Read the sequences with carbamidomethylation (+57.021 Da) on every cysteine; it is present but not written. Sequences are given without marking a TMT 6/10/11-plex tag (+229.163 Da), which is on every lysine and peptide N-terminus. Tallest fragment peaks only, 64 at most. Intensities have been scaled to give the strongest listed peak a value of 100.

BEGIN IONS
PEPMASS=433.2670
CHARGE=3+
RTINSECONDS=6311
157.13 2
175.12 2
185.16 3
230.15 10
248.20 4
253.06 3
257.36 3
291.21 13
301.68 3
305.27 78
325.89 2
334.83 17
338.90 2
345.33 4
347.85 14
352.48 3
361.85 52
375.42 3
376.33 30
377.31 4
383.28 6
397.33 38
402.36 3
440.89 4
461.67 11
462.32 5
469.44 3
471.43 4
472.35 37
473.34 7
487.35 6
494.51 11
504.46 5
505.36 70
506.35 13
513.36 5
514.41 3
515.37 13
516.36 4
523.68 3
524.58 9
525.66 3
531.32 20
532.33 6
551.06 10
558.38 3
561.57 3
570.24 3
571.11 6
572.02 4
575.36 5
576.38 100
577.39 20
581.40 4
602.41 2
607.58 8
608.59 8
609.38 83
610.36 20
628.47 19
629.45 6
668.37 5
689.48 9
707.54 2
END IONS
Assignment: unknown
Neutral mass: 1296.779 Da

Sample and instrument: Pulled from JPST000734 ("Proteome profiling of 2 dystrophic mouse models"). Organism: Mus musculus. Conditions of this sample: strain: C57BL/6 background; material: tibialis anterior muscle; health: mixed: healthy and Duchenne muscular dystrophy models; time: 16 weeks of age; multiplexed genotypes: wild type, mdx, mdx52 (3 mice each). Protein digestion was performed with trypsin. Measured on Q Exactive (CID). Fragments were measured at unit resolution, so match them within 0.5 m/z.